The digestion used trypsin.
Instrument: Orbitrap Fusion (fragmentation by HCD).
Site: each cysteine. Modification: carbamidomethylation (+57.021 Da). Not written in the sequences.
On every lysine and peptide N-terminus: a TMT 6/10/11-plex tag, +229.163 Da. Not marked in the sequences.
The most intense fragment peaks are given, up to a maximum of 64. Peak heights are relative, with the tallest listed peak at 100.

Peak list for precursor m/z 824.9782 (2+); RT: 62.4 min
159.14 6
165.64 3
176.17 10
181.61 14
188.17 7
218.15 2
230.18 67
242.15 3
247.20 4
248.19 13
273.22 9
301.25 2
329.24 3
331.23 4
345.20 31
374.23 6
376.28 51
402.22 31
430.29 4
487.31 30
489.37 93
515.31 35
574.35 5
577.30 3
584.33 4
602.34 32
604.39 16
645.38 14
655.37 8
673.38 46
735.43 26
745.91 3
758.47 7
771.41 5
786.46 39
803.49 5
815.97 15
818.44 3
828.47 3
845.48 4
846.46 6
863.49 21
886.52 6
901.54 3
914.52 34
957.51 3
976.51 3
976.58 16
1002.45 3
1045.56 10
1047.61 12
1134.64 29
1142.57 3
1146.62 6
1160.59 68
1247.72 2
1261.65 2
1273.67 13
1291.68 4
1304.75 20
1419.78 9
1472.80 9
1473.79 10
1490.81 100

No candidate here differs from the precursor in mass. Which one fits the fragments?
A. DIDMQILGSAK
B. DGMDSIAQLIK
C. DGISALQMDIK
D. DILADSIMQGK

DGISALQMDIK, choice C. Matches among the b and y ions: 4 for A, 8 for B, 20 for C and 4 for D.

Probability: 0.99
Fragment ions: 489.37: y2, 1160.59: b9, 376.28: y1, 673.38: b5, 786.46: b6, 515.31: b3, 914.52: b7, 602.34: b4, 345.20: b1, 402.22: b2, 487.31: a3, 1134.64: y8, 735.43: y4, 863.49: y5, 1304.75: y10, 976.58: y6, 604.39: y3, 815.97: p-18^2, 645.38: a5, 1273.67: b10, 1047.61: y7, 1045.56: b8, 655.37: b5-18, 758.47: a6, 846.46: y5-17, 374.23: a2, 886.52: a7, 574.35: a4, 584.33: b4-18, 845.48: y5-18, 1142.57: b9-18, 242.15: int(LQ), 1247.72: y9